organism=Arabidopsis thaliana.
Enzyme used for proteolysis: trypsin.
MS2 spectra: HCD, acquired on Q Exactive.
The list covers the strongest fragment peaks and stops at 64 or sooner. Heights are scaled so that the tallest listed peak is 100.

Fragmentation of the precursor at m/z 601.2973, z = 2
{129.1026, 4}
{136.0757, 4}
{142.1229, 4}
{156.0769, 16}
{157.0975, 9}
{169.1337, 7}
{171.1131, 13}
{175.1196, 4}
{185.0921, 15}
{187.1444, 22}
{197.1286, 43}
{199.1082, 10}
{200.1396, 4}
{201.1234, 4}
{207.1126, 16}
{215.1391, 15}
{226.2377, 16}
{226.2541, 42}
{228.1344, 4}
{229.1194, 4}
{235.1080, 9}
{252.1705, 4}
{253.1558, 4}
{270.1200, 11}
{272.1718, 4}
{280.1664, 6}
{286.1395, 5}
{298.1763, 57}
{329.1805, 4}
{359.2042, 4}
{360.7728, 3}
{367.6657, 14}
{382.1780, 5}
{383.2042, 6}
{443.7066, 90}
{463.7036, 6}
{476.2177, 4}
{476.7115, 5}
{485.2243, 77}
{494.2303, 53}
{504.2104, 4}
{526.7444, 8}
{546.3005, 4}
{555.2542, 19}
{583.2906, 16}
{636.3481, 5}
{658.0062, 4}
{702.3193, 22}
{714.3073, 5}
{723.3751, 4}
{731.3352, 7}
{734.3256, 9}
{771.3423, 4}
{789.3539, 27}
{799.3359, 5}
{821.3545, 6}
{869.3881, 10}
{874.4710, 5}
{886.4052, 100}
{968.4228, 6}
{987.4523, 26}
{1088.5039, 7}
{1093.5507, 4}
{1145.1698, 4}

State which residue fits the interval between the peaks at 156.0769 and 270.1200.
It works out to 114.0431, which fits asparagine (N) (residue mass 114.0429).

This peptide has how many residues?
11 residues long.

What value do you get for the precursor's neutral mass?
It comes to 1200.580 Da, via (m/z − 1.00728) × 2.

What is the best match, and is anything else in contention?
LTTPSFGDLNH
Estimated confidence: 0.99

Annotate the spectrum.
156.0769 -> y1 | 270.1200 -> y2 | 383.2042 -> y3 | 555.2542 -> y5 | 702.3193 -> y6 | 789.3539 -> y7 | 886.4052 -> y8 | 443.7066 -> y8^2 | 987.4523 -> y9 | 494.2303 -> y9^2 | 1088.5039 -> y10 | 215.1391 -> b2 | 771.3423 -> y7-18 | 485.2243 -> y9-18^2 | 197.1286 -> b2-18 | 298.1763 -> b3-18 | 187.1444 -> a2 | 157.0975 -> int(PS-28) | 171.1131 -> int(TP-28) | 185.0921 -> int(PS) | 199.1082 -> int(TP) | 200.1396 -> int(LN-28) | 201.1234 -> int(DL-28) | 207.1126 -> int(SF-28) | 228.1344 -> int(LN) | 229.1194 -> int(DL) | 235.1080 -> int(SF) | 286.1395 -> int(TPS) | 504.2104 -> int(PSFGD)

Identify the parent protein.
Tubulin beta-6 chain (TUBB6, P29514), residues 217 to 227; the same sequence is also encoded elsewhere (other genes: 6).

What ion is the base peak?
m/z 886.4052 is y8: the last 8 residues (PSFGDLNH), charge 1+.

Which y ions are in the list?
y1, y2, y3, y5, y6, y7, y8, y9 and y10.

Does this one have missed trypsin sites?
None were missed.